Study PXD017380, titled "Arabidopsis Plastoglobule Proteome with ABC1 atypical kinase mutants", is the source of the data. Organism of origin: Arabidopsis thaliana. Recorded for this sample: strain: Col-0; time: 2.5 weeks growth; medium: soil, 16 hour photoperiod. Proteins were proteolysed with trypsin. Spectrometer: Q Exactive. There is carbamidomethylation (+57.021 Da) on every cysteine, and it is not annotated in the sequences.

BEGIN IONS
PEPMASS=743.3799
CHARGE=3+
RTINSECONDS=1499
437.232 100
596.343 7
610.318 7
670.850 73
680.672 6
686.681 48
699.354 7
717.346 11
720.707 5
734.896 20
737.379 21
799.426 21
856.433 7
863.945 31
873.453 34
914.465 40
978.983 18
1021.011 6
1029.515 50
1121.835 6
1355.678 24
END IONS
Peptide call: AVTETEEKPAALDPSSEAARR
Probability correct: 90%
PTMs: none | Elemental formula: C92H154N28O36 | Theoretical neutral mass: 2227.1081 Da | Mass error: +4.4 ppm | Matched intensity: 91% | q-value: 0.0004 | Observed mass: 2227.118 Da | Cleavage: one end was not made by the enzyme
Ions assigned: 437.232 (y8^2), 670.850 (y13^2), 686.681 (y19^3), 734.896 (y14^2), 737.379 (precursor-H2O^3), 799.426 (y15^2), 856.433 (y8-NH3), 863.945 (y16^2), 873.453 (y8), 914.465 (y17^2), 978.983 (y18^2), 1021.011 (y19-NH3^2), 1029.515 (y19^2), 1355.678 (b13)